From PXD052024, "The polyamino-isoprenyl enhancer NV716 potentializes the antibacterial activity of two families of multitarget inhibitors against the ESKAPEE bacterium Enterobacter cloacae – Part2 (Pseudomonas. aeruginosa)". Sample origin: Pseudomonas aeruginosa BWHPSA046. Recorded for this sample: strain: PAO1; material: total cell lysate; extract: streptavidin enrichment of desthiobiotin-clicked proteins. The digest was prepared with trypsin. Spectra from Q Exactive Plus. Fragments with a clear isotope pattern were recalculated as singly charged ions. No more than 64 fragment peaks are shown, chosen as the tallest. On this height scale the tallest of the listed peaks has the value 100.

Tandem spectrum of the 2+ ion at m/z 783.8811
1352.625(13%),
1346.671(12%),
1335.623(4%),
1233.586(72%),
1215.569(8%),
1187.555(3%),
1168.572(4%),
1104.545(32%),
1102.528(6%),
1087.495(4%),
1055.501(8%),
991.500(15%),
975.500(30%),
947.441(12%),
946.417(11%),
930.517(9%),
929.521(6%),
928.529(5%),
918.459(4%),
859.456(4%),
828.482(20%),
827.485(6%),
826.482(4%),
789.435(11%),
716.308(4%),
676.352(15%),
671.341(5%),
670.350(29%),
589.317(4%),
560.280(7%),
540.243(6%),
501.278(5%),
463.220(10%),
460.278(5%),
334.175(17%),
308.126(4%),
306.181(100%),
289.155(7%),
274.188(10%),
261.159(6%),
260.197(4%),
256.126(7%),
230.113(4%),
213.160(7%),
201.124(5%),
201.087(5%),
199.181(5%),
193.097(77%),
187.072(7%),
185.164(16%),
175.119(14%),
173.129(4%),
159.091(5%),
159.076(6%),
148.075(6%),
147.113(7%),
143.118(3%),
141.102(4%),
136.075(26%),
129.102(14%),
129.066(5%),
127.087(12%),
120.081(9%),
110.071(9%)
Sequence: [Carbamidomethyl]-YLEEGELSEAEIK (prob. 80%); none of these (prob. 20%)
Precursor neutral mass: 1565.748 Da
Identified fragments:
306.181,a_2
193.097,a_1
1233.586,y_11
1104.545,y_10
975.500,y_9
136.075,immonium Y
334.175,b_2
676.352,y_6
129.102,y_1-H2O
1346.671,y_12
789.435,y_7
463.220,b_3
1215.569,y_11-H2O
187.072,internal EG
147.113,y_1
159.076,internal EG-CO
201.124,internal LS
460.278,y_4
201.087,internal EA
260.197,y_2
173.129,internal LS-CO
589.317,y_5